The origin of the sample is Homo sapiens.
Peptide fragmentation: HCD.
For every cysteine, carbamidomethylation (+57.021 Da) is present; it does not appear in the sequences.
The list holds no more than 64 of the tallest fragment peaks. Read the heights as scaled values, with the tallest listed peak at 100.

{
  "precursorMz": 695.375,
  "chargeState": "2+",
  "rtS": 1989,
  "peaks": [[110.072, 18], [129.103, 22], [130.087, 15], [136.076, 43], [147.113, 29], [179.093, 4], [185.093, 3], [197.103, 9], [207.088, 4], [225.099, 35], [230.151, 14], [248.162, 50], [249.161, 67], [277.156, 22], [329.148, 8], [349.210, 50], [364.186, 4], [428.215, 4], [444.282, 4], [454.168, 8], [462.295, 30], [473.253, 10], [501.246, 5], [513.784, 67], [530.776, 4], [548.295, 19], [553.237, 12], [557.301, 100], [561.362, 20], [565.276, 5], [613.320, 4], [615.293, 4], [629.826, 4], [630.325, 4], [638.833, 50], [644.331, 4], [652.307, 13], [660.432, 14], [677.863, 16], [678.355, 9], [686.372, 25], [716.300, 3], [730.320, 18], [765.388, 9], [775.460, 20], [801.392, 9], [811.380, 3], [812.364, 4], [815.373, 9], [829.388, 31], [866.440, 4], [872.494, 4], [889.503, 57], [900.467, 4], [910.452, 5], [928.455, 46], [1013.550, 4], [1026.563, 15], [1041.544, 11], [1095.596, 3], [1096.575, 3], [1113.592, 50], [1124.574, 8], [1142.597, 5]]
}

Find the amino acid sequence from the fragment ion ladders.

Precursor m/z 695.375, charge 2+, neutral mass 1388.735 Da.

y ions read from the C-terminal end; the starting point is water plus a proton (19.018):
y1 147.113: +128.095 = K
y2 248.162: +101.049 = T
y3 349.210: +101.048 = T
y4 462.295: +113.085 = L/I
y5 561.362: +99.067 = V
y6 660.432: +99.070 = V
y7 775.460: +115.028 = D
y8 889.503: +114.043 = N
y9 1026.563: +137.060 = H
y10 1113.592: +87.029 = S
What remains between the final y ion and the whole peptide (MH+)? 276.15 = possibly L/I + Y (order not shown)

The b series is read from the N-terminus and starts from a proton (1.007):
b2 277.156: +276.149 = possibly L/I + Y (order not shown)
b3 364.186: +87.030 = S
b4 501.246: +137.060 = H
b5 615.293: +114.047 = N
b6 730.320: +115.027 = D
b7 829.388: +99.068 = V
b8 928.455: +99.067 = V
b9 1041.544: +113.089 = L/I
b10 1142.597: +101.053 = T
What remains between the final b ion and the whole peptide (MH+, less water)? 229.14 = possibly K + T (order not shown)

What the steps support is (276.149 Da)SHNDVVLTTK; they leave the rest open. Read L as L or I.

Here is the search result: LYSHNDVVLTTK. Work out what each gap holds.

LY weighs 276.147, for the gap of 276.149.
Peptide mass: 1388.730 Da (calculated).

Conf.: confident
Annotation:
110.072  imm. H
129.103  y1-18
130.087  y1-17
136.076  imm. Y
147.113  y1
197.103  int SH-28
207.088  int SH-18
225.099  int SH
230.151  y2-18
248.162  y2
249.161  a2
277.156  b2
329.148  int NDV
349.210  y3
364.186  b3
428.215  int NDVV
444.282  y4-18
454.168  int SHND
462.295  y4
473.253  a4
501.246  b4
513.784  y9^2
548.295  y10-18^2
557.301  y10^2
561.362  y5
613.320  b11-18^2
615.293  b5
629.826  y11-18^2
630.325  y11-17^2
638.833  y11^2
660.432  y6
686.372  precursor-18^2
730.320  b6
775.460  y7
801.392  a7
811.380  b7-18
812.364  b7-17
829.388  b7
889.503  y8
900.467  a8
910.452  b8-18
928.455  b8
1013.550  a9
1026.563  y9
1041.544  b9
1096.575  y10-17
1113.592  y10
1124.574  b10-18
1142.597  b10